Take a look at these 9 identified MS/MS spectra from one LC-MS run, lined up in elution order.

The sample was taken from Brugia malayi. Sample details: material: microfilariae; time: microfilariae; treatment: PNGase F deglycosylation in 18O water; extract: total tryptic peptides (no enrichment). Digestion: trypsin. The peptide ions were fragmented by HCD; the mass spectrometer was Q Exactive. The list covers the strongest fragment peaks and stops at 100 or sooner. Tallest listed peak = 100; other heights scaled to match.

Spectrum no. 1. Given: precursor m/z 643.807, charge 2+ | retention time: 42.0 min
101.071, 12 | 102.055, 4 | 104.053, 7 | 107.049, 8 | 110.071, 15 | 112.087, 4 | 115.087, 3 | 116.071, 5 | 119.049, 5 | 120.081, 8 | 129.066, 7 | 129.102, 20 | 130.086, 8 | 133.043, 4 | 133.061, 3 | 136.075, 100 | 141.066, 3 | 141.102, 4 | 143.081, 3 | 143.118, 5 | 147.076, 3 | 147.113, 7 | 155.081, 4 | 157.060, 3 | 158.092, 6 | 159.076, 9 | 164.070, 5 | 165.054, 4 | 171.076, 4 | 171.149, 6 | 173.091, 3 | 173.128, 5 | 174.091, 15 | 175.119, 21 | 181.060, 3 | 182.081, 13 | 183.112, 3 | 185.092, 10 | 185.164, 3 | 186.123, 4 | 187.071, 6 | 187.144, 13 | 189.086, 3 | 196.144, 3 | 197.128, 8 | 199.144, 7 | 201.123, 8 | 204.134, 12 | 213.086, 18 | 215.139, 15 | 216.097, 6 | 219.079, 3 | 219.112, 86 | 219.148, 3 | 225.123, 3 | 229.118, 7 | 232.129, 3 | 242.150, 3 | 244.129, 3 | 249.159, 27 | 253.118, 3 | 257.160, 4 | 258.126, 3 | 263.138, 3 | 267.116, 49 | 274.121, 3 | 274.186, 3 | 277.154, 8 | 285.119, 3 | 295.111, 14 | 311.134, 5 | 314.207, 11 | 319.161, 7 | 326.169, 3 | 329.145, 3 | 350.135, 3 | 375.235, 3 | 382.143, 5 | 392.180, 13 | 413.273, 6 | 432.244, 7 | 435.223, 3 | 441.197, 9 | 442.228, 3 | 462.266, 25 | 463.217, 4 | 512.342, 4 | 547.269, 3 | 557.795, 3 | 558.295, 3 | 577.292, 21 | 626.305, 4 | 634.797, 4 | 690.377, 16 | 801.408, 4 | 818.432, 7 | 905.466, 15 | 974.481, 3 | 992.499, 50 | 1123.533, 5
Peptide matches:
- YMSSQLDSTVR (near certain)
Peak labels:
mz,ion
101.071,immonium Q
104.053,immonium M
112.087,immonium R-17
136.075,immonium Y
158.092,y1-17
175.119,y1
257.160,y2-17
267.116,a2
274.186,y2
295.111,b2
375.235,y3
382.143,b3
462.266,y4
577.292,y5
634.797,parent-18(2+)
690.377,y6
801.408,y7-17
818.432,y7
905.466,y8
974.481,y9-18
992.499,y9
1123.533,y10

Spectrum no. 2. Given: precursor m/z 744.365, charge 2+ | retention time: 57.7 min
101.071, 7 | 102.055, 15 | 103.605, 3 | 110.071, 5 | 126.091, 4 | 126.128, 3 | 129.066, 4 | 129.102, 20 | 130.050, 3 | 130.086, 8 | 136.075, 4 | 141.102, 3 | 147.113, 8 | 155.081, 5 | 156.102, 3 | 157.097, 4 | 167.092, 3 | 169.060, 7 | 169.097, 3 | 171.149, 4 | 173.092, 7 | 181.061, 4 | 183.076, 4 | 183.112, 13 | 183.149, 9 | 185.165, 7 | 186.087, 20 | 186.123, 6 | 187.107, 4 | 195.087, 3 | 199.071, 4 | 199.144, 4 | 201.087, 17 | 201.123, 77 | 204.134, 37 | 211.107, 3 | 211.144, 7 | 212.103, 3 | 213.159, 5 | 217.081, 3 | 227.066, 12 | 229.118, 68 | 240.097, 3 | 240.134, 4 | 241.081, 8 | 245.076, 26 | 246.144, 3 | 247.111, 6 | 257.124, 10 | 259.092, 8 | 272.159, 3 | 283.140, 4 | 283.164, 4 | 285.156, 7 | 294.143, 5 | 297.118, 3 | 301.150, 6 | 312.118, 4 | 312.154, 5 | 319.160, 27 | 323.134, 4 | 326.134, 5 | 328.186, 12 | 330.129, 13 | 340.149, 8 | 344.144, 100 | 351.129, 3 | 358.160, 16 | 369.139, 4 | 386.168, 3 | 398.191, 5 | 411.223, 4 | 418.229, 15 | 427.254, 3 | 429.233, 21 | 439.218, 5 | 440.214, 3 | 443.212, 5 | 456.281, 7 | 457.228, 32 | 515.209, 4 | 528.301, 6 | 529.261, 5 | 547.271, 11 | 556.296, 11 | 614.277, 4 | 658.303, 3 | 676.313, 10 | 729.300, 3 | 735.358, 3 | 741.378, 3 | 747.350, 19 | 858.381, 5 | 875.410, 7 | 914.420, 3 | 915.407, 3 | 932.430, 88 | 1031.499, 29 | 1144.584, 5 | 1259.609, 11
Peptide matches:
- VEDLVGQAEEVDGK (near certain)
Peak labels:
mz,ion
101.071,immonium Q
102.055,immonium E
129.102,y1-18
130.086,y1-17
147.113,y1
157.097,int(VG)
173.092,int(AE-28)
183.076,int(AE-18)
185.165,int(LV-28)
186.087,int(GQ)
186.123,y2-18
187.107,y2-17
201.087,int(AE)
201.123,a2
204.134,y2
211.107,b2-18
213.159,int(LV)
217.081,int(ED-28)
227.066,int(ED-18)
229.118,b2
241.081,int(EE-18)
245.076,int(ED)
257.124,int(GQA)
259.092,int(EE)
285.156,int(VGQ)
301.150,y3-18
312.118,int(AEE-18)
319.160,y3
326.134,b3-18
328.186,int(DLV)
330.129,int(AEE)
340.149,int(EDL-18)
344.144,b3
358.160,int(EDL)
386.168,int(GQAE)
418.229,y4
429.233,a4
439.218,b4-18
457.228,b4
528.301,a5
529.261,y5-18
547.271,y5
556.296,b5
658.303,y6-18
676.313,y6
735.358,parent-18(2+)
741.378,b7
747.350,y7
858.381,y8-17
875.410,y8
914.420,y9-18
915.407,y9-17
932.430,y9
1031.499,y10
1144.584,y11
1259.609,y12

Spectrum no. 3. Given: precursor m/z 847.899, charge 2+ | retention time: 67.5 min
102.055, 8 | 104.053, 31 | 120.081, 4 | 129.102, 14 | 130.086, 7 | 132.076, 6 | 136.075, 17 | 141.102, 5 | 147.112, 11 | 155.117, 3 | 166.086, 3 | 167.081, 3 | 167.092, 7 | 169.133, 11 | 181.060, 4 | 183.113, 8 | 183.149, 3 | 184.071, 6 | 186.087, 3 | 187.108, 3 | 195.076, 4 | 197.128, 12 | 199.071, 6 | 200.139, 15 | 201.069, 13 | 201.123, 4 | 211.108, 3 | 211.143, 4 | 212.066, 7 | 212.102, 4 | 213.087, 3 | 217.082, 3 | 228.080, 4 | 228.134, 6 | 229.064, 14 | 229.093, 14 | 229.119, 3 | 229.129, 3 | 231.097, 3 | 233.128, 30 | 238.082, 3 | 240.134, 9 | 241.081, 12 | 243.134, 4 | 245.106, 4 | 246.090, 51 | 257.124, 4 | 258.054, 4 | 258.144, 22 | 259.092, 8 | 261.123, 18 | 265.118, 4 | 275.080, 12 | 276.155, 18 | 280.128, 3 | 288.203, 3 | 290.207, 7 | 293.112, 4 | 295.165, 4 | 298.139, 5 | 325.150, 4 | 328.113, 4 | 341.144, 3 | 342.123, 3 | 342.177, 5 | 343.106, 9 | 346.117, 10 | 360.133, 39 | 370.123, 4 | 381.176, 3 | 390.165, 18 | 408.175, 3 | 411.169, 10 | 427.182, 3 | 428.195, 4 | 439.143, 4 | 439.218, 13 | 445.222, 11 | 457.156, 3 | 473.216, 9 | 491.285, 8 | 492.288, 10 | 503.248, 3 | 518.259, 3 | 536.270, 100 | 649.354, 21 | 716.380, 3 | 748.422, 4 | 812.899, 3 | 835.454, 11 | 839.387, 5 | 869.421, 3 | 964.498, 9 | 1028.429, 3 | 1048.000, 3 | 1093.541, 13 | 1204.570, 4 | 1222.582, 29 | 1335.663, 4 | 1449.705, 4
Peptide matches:
- MNNIEEESVLPYEK (near certain)
Peak labels:
mz,ion
102.055,immonium E
104.053,immonium M
129.102,y1-18
130.086,y1-17
136.075,immonium Y
147.112,y1
183.149,int(LP-28)
187.108,int(SV)
199.071,int(ES-18)
200.139,int(NI-28)
211.143,int(LP)
217.082,int(ES)
228.080,b2-18
228.134,int(NI)
229.064,b2-17
229.093,int(NN)
231.097,int(EE-28)
233.128,int(PY-28)
241.081,int(EE-18)
243.134,int(IE)
246.090,b2
258.144,y2-18
259.092,int(EE)
261.123,int(PY)
265.118,int(YE-28)
276.155,y2
293.112,int(YE)
342.123,b3-18
342.177,int(NNI)
343.106,b3-17
360.133,b3
390.165,int(PYE)
439.218,y3
445.222,a4
473.216,b4
503.248,int(LPYE)
518.259,y4-18
536.270,y4
649.354,y5
748.422,y6
835.454,y7
839.387,parent-17(2+)
964.498,y8
1028.429,b9-18
1093.541,y9
1204.570,y10-18
1222.582,y10
1335.663,y11
1449.705,y12

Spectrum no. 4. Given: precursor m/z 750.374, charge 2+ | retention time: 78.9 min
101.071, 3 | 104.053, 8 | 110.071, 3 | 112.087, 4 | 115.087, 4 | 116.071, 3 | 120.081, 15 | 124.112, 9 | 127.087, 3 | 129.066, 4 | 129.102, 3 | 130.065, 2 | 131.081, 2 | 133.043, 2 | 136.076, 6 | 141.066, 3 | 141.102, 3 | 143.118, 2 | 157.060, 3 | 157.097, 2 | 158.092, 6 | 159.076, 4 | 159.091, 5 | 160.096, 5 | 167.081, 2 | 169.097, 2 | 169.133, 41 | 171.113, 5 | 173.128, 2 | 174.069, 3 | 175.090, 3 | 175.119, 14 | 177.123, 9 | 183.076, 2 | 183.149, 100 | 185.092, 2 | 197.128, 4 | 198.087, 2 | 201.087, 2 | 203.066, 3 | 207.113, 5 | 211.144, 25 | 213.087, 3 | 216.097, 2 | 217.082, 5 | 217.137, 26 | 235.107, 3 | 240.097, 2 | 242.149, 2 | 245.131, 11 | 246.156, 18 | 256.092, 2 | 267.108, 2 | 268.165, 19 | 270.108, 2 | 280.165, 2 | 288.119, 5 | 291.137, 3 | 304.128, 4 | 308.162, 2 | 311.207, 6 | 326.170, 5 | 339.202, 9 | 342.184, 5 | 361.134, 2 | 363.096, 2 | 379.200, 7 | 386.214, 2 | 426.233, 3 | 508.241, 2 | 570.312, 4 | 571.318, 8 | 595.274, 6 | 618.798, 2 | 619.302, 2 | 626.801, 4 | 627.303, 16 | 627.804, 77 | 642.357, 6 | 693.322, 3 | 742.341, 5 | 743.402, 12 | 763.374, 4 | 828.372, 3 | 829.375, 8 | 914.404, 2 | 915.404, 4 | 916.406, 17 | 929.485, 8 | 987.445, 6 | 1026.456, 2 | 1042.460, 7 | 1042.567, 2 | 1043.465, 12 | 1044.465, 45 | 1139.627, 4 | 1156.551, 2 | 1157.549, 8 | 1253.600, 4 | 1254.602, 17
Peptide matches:
- ASDSPLWTAPLDAR (very likely)
Peak labels:
mz,ion
112.087,immonium R-17
131.081,a2
141.066,b2-18
158.092,y1-17
159.076,b2
159.091,immonium W
175.119,y1
246.156,y2
256.092,b3-18
361.134,b4
570.312,y10(2+)
571.318,y5
642.357,y6
743.402,y7
929.485,y8
1042.567,y9
1139.627,y10
1254.602,b12

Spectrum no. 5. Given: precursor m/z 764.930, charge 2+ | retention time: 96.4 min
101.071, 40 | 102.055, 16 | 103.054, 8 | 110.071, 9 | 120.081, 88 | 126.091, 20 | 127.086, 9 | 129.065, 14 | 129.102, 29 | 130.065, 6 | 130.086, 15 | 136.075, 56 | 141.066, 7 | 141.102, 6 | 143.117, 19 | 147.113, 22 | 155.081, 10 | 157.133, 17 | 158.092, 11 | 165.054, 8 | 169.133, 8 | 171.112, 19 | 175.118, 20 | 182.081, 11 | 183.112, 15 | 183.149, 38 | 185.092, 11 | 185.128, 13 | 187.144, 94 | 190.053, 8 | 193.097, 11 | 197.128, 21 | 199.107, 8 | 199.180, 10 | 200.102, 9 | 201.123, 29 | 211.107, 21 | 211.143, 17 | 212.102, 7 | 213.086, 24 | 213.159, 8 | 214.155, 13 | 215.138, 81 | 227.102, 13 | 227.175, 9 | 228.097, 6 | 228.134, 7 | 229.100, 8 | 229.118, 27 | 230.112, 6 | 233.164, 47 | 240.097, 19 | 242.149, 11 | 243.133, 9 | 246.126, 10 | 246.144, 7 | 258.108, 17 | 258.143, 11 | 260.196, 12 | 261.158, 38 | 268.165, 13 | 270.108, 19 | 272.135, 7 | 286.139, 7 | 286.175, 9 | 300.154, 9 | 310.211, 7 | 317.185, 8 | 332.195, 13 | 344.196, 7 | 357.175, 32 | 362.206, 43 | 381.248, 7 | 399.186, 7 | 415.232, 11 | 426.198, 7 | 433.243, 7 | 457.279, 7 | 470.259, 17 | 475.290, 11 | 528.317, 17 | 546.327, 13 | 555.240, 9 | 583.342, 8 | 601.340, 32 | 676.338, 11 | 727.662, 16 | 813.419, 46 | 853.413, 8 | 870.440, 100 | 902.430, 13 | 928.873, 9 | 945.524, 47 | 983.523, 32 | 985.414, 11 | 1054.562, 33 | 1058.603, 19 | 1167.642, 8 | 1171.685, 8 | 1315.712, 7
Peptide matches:
- TIFIAIGPDIAQNR (near certain)
Peak labels:
mz,ion
101.071,immonium Q
120.081,immonium F
158.092,y1-17
175.118,y1
187.144,a2
197.128,b2-18
215.138,b2
242.149,int(AIG)
268.165,int(IGP)
270.108,int(GPD)
272.135,y2-17
300.154,int(DIA)
332.195,int(FIA)
344.196,b3-18
362.206,b3
457.279,b4-18
475.290,b4
528.317,b5-18
546.327,b5
601.340,y5
813.419,y7
853.413,y8-17
870.440,y8
983.523,y9
1054.562,y10
1167.642,y11

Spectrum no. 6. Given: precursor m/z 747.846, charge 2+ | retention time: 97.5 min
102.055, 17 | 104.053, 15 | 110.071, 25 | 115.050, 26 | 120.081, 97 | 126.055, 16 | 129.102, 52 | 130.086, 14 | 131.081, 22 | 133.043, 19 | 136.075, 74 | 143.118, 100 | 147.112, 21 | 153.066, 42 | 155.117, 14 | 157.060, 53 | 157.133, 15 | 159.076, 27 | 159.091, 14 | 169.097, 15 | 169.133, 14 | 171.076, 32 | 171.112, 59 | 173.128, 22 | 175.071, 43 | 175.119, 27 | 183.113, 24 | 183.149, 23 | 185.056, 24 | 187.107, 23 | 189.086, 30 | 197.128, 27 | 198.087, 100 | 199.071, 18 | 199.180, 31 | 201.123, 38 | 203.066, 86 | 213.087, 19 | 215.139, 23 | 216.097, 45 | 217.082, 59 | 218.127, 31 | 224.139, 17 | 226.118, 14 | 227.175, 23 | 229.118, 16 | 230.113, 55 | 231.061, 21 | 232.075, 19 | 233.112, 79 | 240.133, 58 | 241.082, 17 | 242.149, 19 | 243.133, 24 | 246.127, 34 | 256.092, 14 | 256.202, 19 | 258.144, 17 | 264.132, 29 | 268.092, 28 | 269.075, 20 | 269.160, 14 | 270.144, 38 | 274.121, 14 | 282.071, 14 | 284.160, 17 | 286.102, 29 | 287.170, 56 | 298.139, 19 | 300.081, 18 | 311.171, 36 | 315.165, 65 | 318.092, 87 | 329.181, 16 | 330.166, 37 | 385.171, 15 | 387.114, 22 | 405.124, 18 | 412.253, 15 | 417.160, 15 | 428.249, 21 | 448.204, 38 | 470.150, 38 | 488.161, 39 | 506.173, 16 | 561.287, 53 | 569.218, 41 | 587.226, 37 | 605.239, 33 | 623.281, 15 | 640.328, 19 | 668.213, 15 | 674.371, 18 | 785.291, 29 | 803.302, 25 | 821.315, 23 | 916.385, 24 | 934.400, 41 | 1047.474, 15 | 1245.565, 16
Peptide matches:
- SDDSTVSEIIGSAVD (near certain)
Peak labels:
mz,ion
102.055,immonium E
175.071,a2
185.056,b2-18
198.087,int(GSA-18)
203.066,b2
216.097,int(GSA)
233.112,y2
240.133,int(IGS-18)
258.144,int(IGS)
300.081,b3-18
315.165,int(GSAV)
318.092,b3
329.181,int(IGSA)
330.166,int(SEI)
387.114,b4-18
405.124,b4
448.204,y5
488.161,b5-18
506.173,b5
561.287,y6
587.226,b6-18
605.239,b6
674.371,y7
803.302,b8-18
821.315,b8
916.385,b9-18
934.400,b9
1047.474,b10

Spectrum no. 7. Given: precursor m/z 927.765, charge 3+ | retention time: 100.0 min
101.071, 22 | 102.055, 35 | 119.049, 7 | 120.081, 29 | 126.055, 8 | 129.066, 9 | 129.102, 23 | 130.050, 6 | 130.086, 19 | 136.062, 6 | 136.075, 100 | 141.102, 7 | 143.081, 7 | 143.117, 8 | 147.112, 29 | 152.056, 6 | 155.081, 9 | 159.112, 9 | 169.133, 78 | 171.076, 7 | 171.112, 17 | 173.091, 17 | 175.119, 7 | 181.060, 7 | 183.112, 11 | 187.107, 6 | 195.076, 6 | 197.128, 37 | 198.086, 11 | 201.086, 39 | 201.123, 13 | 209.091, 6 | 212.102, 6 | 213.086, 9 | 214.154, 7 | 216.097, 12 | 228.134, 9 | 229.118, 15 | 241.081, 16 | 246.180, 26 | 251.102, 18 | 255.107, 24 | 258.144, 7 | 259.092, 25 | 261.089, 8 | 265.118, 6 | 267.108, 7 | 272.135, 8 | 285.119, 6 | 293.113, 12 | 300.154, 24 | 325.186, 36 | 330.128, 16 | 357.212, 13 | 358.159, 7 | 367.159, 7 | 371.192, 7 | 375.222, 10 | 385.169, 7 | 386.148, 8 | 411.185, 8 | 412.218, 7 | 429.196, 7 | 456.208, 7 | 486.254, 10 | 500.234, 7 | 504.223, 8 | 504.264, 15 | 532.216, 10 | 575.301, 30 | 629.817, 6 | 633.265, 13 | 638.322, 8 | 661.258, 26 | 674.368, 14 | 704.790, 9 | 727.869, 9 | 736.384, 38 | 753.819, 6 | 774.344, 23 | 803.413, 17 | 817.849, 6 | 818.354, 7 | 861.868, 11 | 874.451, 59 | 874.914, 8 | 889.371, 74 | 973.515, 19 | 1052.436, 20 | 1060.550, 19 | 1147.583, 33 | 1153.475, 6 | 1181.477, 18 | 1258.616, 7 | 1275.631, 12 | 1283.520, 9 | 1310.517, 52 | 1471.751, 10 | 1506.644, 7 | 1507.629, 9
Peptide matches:
- DRMEELDYEEPVQSSVAEVAEEVK (near certain)
Peak labels:
mz,ion
101.071,immonium Q
102.055,immonium E
129.102,y1-18
130.086,y1-17
136.075,immonium Y
143.117,int(VA-28)
147.112,y1
159.112,int(SV-28)
169.133,int(PV-28)
171.112,int(VA)
173.091,int(AE-28)
187.107,int(SV)
197.128,int(PV)
198.086,int(QS-18)
201.086,int(AE)
201.123,int(LD-28)
216.097,int(QS)
228.134,int(VQ)
229.118,int(LD)
241.081,int(EE-18)
246.180,y2
255.107,b2-17
258.144,int(SVA)
259.092,int(EE)
261.089,int(ME)
265.118,int(YE-28)
272.135,b2
293.113,int(YE)
300.154,int(VAE)
325.186,int(PVQ)
330.128,int(AEE)
357.212,y3-18
358.159,int(ELD)
371.192,int(AEVA)
375.222,y3
385.169,b3-18
386.148,b3-17
412.218,int(PVQS)
429.196,int(EVAE)
486.254,y4-18
504.223,a4
504.264,y4
532.216,b4
575.301,y5
629.817,y12-17(2+)
633.265,a5
638.322,y12(2+)
661.258,b5
674.368,y6
727.869,y14-17(2+)
736.384,y14(2+)
753.819,b12(2+)
774.344,b6
803.413,y7
817.849,b13(2+)
818.354,b13(2+)+i
874.451,y8
889.371,b7
973.515,y9
1052.436,b8
1060.550,y10
1147.583,y11
1153.475,a9
1181.477,b9
1258.616,y12-17
1275.631,y12
1310.517,b10
1471.751,y14
1506.644,b12

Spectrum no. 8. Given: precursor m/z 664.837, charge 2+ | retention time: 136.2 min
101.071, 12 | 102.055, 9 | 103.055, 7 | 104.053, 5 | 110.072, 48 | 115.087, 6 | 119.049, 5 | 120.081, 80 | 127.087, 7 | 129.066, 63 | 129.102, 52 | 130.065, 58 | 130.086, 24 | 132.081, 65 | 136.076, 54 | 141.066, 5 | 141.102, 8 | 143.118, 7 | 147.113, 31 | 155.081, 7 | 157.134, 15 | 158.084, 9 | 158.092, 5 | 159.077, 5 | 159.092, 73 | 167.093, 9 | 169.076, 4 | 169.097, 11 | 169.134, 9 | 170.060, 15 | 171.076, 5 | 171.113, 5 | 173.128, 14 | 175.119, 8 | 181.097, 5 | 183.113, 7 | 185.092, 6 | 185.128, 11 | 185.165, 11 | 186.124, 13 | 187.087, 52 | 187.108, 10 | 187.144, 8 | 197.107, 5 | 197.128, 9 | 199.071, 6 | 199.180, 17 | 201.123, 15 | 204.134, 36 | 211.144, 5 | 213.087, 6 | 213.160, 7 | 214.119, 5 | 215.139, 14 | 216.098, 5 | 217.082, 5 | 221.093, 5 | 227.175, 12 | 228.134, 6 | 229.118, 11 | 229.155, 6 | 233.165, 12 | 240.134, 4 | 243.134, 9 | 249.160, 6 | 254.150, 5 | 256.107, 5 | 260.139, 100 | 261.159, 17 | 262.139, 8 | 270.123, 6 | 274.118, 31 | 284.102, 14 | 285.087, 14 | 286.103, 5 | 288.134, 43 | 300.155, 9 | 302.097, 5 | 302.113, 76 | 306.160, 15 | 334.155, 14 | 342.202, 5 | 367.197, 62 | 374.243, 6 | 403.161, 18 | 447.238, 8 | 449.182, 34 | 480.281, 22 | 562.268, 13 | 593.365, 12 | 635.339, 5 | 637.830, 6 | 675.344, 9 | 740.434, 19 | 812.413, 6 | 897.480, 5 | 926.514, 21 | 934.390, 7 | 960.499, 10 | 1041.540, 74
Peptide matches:
- TWDWFLIYGK (near certain)
Peak labels:
mz,ion
120.081,immonium F
129.102,y1-18
130.086,y1-17
136.076,immonium Y
147.113,y1
159.092,immonium W
186.124,y2-18
187.108,y2-17
204.134,y2
260.139,a2
270.123,b2-18
288.134,b2
367.197,y3
374.243,int(FLI)
403.161,b3
447.238,int(WFL)
449.182,int(DWF)
480.281,y4
562.268,int(DWFL)
593.365,y5
740.434,y6
926.514,y7
1041.540,y8

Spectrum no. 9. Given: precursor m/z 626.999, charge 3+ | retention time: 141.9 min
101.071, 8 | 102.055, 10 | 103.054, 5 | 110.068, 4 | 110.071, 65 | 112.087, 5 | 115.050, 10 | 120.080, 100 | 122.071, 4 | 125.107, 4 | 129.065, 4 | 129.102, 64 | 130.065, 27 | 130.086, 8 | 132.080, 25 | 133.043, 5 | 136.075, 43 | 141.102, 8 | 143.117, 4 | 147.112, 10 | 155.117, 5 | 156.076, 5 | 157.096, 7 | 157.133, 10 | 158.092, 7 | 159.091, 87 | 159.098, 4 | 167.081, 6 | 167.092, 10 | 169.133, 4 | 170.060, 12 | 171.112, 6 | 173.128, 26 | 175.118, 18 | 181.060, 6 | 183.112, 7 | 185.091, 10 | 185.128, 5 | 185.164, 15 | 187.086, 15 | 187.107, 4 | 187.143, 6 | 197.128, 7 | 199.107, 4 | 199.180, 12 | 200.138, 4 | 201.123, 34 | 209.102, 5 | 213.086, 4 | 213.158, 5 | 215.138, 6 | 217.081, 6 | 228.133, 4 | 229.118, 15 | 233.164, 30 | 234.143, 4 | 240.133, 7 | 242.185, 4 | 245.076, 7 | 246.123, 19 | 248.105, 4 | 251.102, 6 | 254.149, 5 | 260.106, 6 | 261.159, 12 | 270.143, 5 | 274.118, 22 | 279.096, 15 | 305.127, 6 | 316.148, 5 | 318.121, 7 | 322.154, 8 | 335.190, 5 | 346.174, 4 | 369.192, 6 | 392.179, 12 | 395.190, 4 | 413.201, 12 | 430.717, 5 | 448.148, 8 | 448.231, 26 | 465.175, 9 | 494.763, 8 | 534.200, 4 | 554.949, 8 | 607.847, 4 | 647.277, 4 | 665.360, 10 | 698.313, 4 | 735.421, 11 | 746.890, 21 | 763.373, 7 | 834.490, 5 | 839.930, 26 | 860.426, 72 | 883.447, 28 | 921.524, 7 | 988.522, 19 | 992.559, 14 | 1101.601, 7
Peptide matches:
- ISWYDLIKPSIDLC(+57.02)R (near certain)
Peak labels:
mz,ion
112.087,immonium R-17
133.043,immonium C(cam)
136.075,immonium Y
158.092,y1-17
159.091,immonium W
173.128,a2
175.118,y1
183.112,b2-18
201.123,b2
316.148,int(SID)
318.121,y2-17
369.192,b3-18
392.179,int(YDL)
413.201,int(PSID)
430.717,y7(2+)
448.231,y3
465.175,int(WYD)
494.763,y8(2+)
607.847,y10(2+)
647.277,b5-18
665.360,y11(2+)
746.890,y12(2+)
763.373,y6
839.930,y13(2+)
860.426,y7
883.447,y14(2+)
988.522,y8
1101.601,y9